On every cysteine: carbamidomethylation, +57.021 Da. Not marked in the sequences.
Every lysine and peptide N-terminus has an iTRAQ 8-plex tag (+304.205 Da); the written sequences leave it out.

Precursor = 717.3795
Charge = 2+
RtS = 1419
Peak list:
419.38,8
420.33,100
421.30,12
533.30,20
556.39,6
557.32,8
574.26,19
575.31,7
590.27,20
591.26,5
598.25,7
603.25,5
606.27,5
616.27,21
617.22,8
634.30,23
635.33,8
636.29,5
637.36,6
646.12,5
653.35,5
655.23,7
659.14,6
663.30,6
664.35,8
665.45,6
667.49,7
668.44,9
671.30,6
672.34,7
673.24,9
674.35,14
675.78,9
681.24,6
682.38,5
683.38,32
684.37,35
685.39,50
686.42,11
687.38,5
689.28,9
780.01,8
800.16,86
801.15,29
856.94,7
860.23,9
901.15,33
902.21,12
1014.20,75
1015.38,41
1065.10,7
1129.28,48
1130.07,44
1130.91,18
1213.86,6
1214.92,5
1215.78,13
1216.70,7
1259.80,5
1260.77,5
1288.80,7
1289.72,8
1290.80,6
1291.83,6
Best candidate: DLTPEQAAER
Confidence: firm
PTMs: only the fixed ones; Theoretical neutral mass: 1432.7465 Da; Error: -1.4 ppm; Intensity explained: 50%; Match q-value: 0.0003; From protein: Galactose-1-phosphate uridylyltransferase (Galt, P43424); Location: 348-357
Interpreted peaks: b1 (420.33) | b1 M+1 (421.30) | b2 (533.30) | y5-NH3 (557.32) | y5 (574.26) | y5 M+1 (575.31) | a3 (606.27) | b3-H2O (616.27) | b3-H2O M+1 (617.22) | b3 (634.30) | b3 M+1 (635.33) | y7 (800.16) | y7 M+1 (801.15) | b5 (860.23) | y8 (901.15) | y8 M+1 (902.21) | y9 (1014.20) | y9 M+1 (1015.38)

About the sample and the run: The sample analysed here came from Rattus rattus. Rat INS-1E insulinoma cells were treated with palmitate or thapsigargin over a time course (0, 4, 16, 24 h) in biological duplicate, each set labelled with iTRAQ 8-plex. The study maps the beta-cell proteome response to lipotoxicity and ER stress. The sample: material: INS-1E insulinoma cells; strain: INS-1E. Proteolysis: trypsin. Precursors were fragmented using CID; instrument: LTQ Orbitrap Velos. Fragments were measured at unit resolution, so match them within 0.5 m/z.